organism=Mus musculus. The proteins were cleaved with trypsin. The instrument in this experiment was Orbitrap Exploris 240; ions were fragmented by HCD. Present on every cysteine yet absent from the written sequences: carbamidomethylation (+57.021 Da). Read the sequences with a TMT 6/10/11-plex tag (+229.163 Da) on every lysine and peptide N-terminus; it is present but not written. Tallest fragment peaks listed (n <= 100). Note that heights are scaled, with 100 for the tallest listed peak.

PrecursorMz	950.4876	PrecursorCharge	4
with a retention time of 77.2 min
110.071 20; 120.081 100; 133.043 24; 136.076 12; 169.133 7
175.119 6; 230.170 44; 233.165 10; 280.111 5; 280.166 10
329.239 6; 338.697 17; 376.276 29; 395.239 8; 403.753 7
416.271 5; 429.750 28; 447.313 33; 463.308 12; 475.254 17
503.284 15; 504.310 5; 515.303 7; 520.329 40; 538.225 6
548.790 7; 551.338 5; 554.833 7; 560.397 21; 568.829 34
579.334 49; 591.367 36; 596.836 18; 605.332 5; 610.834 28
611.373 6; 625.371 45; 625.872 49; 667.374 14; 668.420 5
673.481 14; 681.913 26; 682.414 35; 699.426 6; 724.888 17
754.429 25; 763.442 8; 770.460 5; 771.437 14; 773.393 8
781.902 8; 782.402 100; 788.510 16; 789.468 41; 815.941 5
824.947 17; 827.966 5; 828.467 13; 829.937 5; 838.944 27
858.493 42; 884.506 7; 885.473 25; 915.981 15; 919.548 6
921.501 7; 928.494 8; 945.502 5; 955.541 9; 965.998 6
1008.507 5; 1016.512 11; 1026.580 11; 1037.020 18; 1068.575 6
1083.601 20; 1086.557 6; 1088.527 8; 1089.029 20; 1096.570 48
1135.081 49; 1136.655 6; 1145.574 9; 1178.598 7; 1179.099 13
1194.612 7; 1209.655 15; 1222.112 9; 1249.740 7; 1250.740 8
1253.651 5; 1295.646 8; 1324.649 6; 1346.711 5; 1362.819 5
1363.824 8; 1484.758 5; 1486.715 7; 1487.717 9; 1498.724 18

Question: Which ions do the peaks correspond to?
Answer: imm(F) 120.081, imm(C(cam)) 133.043, imm(Y) 136.076, intact tag 230.170, b1 329.239, y1 376.276, b2 416.271, y2 463.308, y3 520.329, a3 551.338, b3 579.334, y4 591.367, y5 754.429, PVGCK internal 771.437, b5 789.468, y6 885.473, y12 2+ 928.494, y13 2+ 1008.507, y7 1016.512, y14 2+ 1037.020, a7 1068.575, y15 2+ 1086.557, b7 1096.570, y16 2+ 1135.081, y17 2+ 1178.598, y17 2+ iso1 1179.099, b8 1209.655, y18 2+ 1222.112, y19 2+ 1295.646, y11 1498.724

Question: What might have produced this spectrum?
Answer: VSYPLCFIFSSPVGCKPEQQMMYAGSK - very strong
Another precursor seems to contribute: AKYWELIYEDCMDLIAK (3+), giving y2 447.313, y3 560.397, y4 673.481, y5 788.510, y6 919.548, b5 1136.655, y8 1194.612, b6 1249.740, b7 1362.819, y10 1486.715